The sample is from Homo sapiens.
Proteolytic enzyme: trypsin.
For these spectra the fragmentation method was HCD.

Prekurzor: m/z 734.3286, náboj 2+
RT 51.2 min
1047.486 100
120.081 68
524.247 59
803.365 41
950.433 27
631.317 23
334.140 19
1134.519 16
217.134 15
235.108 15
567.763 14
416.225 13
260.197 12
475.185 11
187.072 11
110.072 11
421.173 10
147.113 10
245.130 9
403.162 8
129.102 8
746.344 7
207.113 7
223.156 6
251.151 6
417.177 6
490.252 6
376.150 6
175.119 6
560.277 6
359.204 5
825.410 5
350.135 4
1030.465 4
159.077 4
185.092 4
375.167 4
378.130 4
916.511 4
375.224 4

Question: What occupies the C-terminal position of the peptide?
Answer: The residue is arginine (R).

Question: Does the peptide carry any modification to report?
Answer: Yes, it carries deamidation on N8.

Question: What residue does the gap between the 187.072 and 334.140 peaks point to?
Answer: Peak-to-peak difference 147.068; matches phenylalanine (F), residue mass 147.068.

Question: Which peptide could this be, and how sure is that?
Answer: ADFSPFGN(deam)SQGPSR, probability 98%

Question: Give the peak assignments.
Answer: imm(F) = 120.081, a2 = 159.077, y1 = 175.119, internal-SP = 185.092, b2 = 187.072, internal-FS-CO = 207.113, internal-PF-CO = 217.134, internal-FS = 235.108, internal-PF = 245.130, b3 = 334.140, internal-DFS = 350.135, y3 = 359.204, b4-H2O = 403.162, y4 = 416.225, internal-PFGN(deam) = 417.177, b4 = 421.173, y10^2 = 524.247, y11^2 = 567.763, y6 = 631.317, y7 = 746.344, y8 = 803.365, y9 = 950.433, y10-NH3 = 1030.465, y10 = 1047.486, y11 = 1134.519

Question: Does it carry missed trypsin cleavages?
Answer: Missed cleavages: none.